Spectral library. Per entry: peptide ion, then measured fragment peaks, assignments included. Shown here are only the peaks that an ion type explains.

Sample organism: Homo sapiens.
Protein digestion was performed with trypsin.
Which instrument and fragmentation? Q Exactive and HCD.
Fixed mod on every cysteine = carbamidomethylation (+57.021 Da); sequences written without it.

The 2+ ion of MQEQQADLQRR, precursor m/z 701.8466
104.053, 43 "immonium M"
112.087, 13 "immonium R-NH3"
175.119, 88 "y1"
243.080, 11 "b2-NH3"
260.106, 62 "b2"
389.148, 32 "b3"
499.263, 14 "y8-NH3++"
507.774, 45 "y8++"
517.206, 18 "b4"
555.337, 19 "y4-NH3"
572.295, 21 "y9++"
572.360, 100 "y4"
636.327, 15 "y10++"
645.265, 15 "b5"
670.362, 23 "y5-NH3"
692.834, 17 "parent-H2O++"
693.330, 53 "parent-NH3++"
741.399, 32 "y6-NH3"
831.327, 25 "b7"
869.457, 35 "y7-NH3"
997.516, 24 "y8-NH3"
1126.557, 51 "y9-NH3"
1228.570, 34 "b10"
Est. probability: 0.99

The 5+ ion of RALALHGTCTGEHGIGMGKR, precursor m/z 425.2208
104.053, 13 "immonium M"
110.071, 100 "immonium H"
133.043, 19 "immonium C(cam)"
175.119, 30 "y1"
285.825, 11 "y8+++"
331.709, 12 "b6++"
360.236, 42 "y3"
384.272, 9 "a4"
410.743, 11 "b8++"
412.266, 25 "b4"
428.233, 23 "y8++"
487.904, 20 "b14+++"
497.354, 26 "a5"
521.265, 10 "y10++"
525.349, 53 "b5"
544.606, 9 "b16+++"
548.297, 29 "y5"
571.788, 11 "y11++"
634.314, 13 "b12++"
651.803, 13 "y12++"
718.400, 31 "y7"
Est. probability: 0.99

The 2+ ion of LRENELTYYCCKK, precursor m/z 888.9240
129.102, 100 "y1-H2O"
130.086, 20 "y1-NH3"
133.043, 31 "immonium C(cam)"
136.076, 37 "immonium Y"
147.113, 32 "y1"
253.166, 22 "b2-NH3"
275.208, 39 "y2"
289.133, 66 "internal-CK"
321.068, 30 "internal-CC"
435.238, 46 "y3"
449.163, 34 "internal-CCK"
595.268, 54 "y4"
642.319, 39 "b5"
755.404, 43 "b6"
758.331, 42 "y5"
815.869, 17 "b12++"
838.440, 14 "b7-H2O"
856.450, 53 "b7"
879.917, 54 "parent-H2O++"
880.413, 85 "parent-NH3++"
921.394, 32 "y6"
991.518, 27 "a8"
1019.513, 90 "b8"
1022.442, 31 "y7"
1135.525, 21 "y8"
1154.581, 44 "a9"
1182.577, 100 "b9"
1314.614, 32 "a10"
1342.608, 69 "b10"
1474.644, 41 "a11"
1502.638, 54 "b11"
1507.655, 15 "y11"
1630.733, 39 "b12"
Est. probability: 0.99